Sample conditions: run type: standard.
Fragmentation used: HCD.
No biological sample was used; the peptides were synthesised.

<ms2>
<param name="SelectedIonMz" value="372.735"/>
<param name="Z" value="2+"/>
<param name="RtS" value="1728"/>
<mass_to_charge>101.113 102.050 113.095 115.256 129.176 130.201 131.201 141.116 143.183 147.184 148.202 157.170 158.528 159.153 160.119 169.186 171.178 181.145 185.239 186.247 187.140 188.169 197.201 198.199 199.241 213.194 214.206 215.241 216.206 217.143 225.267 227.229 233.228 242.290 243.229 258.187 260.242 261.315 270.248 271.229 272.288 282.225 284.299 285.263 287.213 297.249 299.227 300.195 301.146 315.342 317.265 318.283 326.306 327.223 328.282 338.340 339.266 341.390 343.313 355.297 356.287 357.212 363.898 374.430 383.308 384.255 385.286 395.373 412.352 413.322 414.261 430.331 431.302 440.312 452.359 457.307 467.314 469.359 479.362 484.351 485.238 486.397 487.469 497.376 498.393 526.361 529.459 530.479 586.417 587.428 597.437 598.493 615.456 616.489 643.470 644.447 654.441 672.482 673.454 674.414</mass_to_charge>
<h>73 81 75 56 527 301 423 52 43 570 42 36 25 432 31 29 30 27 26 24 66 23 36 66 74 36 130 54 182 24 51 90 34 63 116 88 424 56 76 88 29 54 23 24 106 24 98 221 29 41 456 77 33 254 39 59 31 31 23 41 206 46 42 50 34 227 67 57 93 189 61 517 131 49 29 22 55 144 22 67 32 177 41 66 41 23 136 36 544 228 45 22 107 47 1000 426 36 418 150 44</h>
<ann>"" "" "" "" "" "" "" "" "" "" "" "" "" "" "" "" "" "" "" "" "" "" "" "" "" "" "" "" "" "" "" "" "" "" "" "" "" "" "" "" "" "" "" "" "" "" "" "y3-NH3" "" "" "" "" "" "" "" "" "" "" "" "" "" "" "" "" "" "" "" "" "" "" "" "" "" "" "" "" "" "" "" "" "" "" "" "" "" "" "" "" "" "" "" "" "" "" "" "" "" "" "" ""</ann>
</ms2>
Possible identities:
#1 TGGVLGIK - 0.60